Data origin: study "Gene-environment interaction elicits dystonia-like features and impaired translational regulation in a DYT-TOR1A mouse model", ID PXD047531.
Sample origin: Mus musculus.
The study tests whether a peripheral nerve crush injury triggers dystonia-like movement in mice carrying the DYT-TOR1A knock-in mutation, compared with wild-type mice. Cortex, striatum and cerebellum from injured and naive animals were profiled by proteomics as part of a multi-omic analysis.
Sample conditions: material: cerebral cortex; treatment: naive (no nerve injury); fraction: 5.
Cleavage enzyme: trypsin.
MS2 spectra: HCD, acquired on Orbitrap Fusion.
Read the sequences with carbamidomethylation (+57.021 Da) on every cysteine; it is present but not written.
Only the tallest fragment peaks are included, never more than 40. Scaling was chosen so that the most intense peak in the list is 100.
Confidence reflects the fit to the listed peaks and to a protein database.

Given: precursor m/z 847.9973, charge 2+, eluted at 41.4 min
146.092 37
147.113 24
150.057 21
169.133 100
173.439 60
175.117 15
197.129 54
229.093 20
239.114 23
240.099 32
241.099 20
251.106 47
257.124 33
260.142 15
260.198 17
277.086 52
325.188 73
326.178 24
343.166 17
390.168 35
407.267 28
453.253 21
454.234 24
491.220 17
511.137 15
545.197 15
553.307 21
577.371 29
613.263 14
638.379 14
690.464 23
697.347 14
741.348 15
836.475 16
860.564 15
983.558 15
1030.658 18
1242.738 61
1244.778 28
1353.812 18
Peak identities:
y1 +K	147.11
y2 +L	260.20
y3 +F	407.27
y5 +GI	577.37
y6 +L	690.46
y8 +AV	860.56
y10 +GL	1030.66
y12 +PD	1242.74
b2 +(+26)-AV	197.13
b3 +Q	325.19
b4 +Q	453.25
a2	169.13
int QQ	257.12
int PDGLA	454.23
Candidate peptides:
1) (+26)-AVQQPDGLAVLGIFLK [90%]
Modifications: an acetaldehyde adduct on the N-terminus
Calculated monoisotopic mass: 1693.9767 Da
Explained intensity: 46%
Species: Mus musculus
Observed mass: 1693.980 Da
Order not shown by the fragments: A1-V2, P5-D6, G7-L8, A9-V10, G12-I13